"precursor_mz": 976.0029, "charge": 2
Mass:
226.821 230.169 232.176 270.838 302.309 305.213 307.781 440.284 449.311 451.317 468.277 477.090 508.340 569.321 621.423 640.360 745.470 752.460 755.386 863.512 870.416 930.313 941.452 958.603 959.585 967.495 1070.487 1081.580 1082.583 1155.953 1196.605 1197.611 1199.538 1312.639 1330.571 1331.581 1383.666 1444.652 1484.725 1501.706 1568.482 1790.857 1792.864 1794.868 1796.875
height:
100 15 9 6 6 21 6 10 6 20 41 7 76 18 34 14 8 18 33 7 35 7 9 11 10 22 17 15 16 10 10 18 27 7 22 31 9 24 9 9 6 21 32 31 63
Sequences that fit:
- [TMTpro]-YTADDAEEMIGK[TMTpro] [confident]
Mods: a TMTpro tag on the N-terminus and a TMTpro tag on K12
Molecular formula: C72[13C]14H137N15[15N]4O29S
Theoretical neutral mass: 1949.9901 Da
Precursor error: +0.6 ppm
Cleavages seen: 11 of 11
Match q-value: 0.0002
Observed mass: 1949.991 Da
Peak labels: 305.213 [tag ion] | 440.284 [a1] | 451.317 [y1] | 468.277 [b1] | 508.340 [y2] | 569.321 [b2] | 621.423 [y3] | 640.360 [b3] | 752.460 [y4] | 755.386 [b4] | 870.416 [b5] | 941.452 [b6] | 967.495 [p-NH3^2] | 1070.487 [b7] | 1081.580 [y7] | 1082.583 [y7 13C] | 1196.605 [y8] | 1199.538 [b8] | 1330.571 [b9] | 1331.581 [b9 13C]

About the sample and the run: The protease here was trypsin. The instrument in this experiment was Orbitrap Fusion Lumos.